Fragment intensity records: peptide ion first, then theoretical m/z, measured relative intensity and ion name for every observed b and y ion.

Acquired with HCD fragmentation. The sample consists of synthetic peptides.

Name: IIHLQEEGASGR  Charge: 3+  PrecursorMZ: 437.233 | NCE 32
> 447.231[10000] [y5]
> 319.172[5298] [y3]
> 364.234[4500] [b3]
> 390.210[2100] [y4]
> 576.274[2000] [y6]
> 605.377[1600] [b5]
> 477.318[1300] [b4]
> 734.420[1300] [b6]
> 232.140[1200] [y2]
> 175.119[1000] [y1]
> 705.316[700] [y7]
> 542.263[500] [y10(2+)]
> 946.459[500] [y9]
> 303.192[300] [b5(2+)]
> 367.713[300] [b6(2+)]
> 598.805[300] [y11(2+)]
> 833.375[300] [y8]
> 920.484[300] [b8]
> 195.608[200] [y4(2+)]
> 227.175[100] [b2]
> 863.462[100] [b7]

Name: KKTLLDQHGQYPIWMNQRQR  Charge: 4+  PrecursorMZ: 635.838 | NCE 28
> 762.052[10000] [y18(3+)]
> 129.102[9165] [b2(2+)]
> 788.894[7500] [y12(2+)]
> 804.750[7500] [y19(3+)]
> 789.411[5835] [b19(3+)]
> 614.637[4167] [y14(3+)]
> 614.822[4167] [y9(2+)]
> 699.440[3333] [b6]
> 257.197[2500] [b2]
> 571.951[2500] [y13(3+)]
> 690.674[2500] [y16(3+)]
> 696.354[2500] [y10(2+)]
> 728.369[2500] [y17(3+)]
> 857.423[2500] [y13(2+)]
> 175.119[1666] [y1]
> 511.293[1666] [b9(2+)]
> 760.383[1666] [y11(2+)]
> 482.782[833] [b8(2+)]
> 652.980[833] [y15(3+)]

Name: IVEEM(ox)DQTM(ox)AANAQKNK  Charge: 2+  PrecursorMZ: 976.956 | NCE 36
> 213.160[10000] [b2]
> 261.156[9502] [y2]
> 702.389[7002] [y6]
> 844.464[7002] [y8]
> 588.346[6299] [y5]
> 773.426[5898] [y7]
> 389.251[5498] [y3]
> 342.202[4800] [b3]
> 1092.547[4500] [y10]
> 471.245[3201] [b4]
> 991.499[3101] [y9]
> 517.309[1600] [y4]

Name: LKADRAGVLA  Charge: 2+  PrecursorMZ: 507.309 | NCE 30
> 772.431[10000] [y8]
> 450.767[3999] [y9(2+)]
> 462.785[3601] [b9(2+)]
> 811.478[2900] [b8]
> 406.243[2600] [b8(2+)]
> 203.139[1801] [y2]
> 242.186[1500] [b2]
> 701.394[1100] [y7]
> 586.367[500] [y6]
> 900.526[500] [y9]
> 655.389[300] [b6]
> 712.410[300] [b7]
> 313.223[200] [b3]
> 356.709[200] [b7(2+)]
> 584.352[200] [b5]
> 924.562[200] [b9]
> 428.250[100] [b4]